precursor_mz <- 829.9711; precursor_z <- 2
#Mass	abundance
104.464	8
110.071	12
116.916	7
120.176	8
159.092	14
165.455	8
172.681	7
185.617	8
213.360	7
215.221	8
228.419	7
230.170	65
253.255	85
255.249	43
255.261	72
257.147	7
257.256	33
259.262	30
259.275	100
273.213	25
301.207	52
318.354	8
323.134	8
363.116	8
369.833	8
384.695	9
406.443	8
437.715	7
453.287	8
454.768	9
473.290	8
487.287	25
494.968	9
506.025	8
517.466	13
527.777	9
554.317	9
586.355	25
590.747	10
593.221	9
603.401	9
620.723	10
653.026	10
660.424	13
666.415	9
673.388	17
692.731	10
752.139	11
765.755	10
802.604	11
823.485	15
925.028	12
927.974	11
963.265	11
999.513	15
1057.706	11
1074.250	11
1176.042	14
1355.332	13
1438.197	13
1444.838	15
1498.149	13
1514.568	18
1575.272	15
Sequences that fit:
- (+229.16)-AWVSYYGGGIK(+229.16): very strong
Modifications: a TMT 6/10/11-plex tag on the N-terminus and a TMT 6/10/11-plex tag on K11
Calculated mass: 1657.9234 Da
Explained intensity: 25%
Bond coverage: 7 of 10
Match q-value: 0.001
Protein: Tripartite motif-containing protein 2/3 (MGAL_10B032262, A0A8B6HHA4)
Precursor neutral mass: 1657.928 Da
Interpreted peaks: 603.401 -> y4 | 660.424 -> y5 +G | 823.485 -> y6 +Y | 301.207 -> b1 +(+229.16)-A | 487.287 -> b2 +W | 586.355 -> b3 +V | 673.388 -> b4 +S | 999.513 -> b6 +YY | 273.213 -> a1 | 159.092 -> Imm-W | 230.170 -> tag ion

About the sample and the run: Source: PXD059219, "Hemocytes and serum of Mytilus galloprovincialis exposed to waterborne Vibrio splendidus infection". The specimen is from Mytilus galloprovincialis. Recorded for this sample: run type: fraction series; material: hemocytes; tmt mix: 5 control and 5 Vibrio splendidus infected pools; fraction: high pH fraction 8. Digest: trypsin. Instrument | LTQ Orbitrap Elite.